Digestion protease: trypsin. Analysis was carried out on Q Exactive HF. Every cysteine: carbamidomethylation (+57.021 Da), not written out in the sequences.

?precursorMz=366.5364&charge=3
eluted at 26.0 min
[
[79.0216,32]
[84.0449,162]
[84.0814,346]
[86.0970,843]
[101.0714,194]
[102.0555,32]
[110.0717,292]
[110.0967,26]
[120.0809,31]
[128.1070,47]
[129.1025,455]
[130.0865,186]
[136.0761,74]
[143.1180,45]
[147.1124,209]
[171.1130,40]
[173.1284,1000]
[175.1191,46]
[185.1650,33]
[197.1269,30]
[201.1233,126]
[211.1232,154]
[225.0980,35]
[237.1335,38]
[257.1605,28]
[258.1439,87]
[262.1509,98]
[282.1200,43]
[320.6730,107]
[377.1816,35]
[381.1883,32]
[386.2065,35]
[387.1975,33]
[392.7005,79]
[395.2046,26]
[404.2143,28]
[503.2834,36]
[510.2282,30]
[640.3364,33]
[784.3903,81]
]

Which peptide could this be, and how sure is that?
TVLGSHVEQK (99%)

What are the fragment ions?
147.11 y(1)
404.21 y(3)
503.28 y(4)
640.34 y(5)
320.67 y(5)++
784.39 y(7)
392.70 y(7)++
201.12 b(2)
129.10 y(1)-H2O
130.09 y(1)-NH3
257.16 y(2)-H2O
258.14 y(2)-NH3
386.21 y(3)-H2O
173.13 a(2)
143.12 internal-LG-CO
171.11 internal-LG
225.10 internal-SH
237.13 internal-HV
282.12 internal-GSH
381.19 internal-GSHV
395.20 internal-LGSH
84.04 Imm-E-H2O
84.08 Imm-K-NH3
86.10 Imm-L/I
101.07 Imm-Q
102.06 Imm-E
110.07 Imm-H